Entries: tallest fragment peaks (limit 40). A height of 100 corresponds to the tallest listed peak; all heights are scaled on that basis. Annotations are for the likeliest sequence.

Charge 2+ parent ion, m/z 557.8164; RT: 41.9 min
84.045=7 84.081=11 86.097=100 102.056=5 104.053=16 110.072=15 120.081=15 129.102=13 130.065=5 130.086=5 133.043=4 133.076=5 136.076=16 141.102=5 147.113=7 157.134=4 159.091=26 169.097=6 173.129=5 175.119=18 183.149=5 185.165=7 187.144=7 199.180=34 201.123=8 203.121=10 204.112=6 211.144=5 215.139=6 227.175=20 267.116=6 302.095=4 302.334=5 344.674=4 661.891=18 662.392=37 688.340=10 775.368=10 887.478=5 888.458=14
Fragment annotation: y1 at 175.12 | y5 at 688.34 | y5(2+) at 344.67 | y6 at 775.37 | y7 at 888.46 | b2 at 227.18 | a2 at 199.18 | internal LS-28 at 173.13 | internal LS at 201.12 | E-18 immonium at 84.05 | L/I immonium at 86.10 | E immonium at 102.06 | W immonium at 159.09
Candidate: ILLSPTEWR (0.50); alternatively LLLSPTEWR (0.50)
The I/L forms fit the peaks equally well.
Measured neutral mass: 1113.618 Da

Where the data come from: Organism: Giardia duodenalis assemblage B. Sample details: strain: WBC6; material: trophozoites; genotype: wild type (untransfected); medium: modified TYI-S-33. The digestion used trypsin. Data were collected with HCD fragmentation on Q Exactive HF.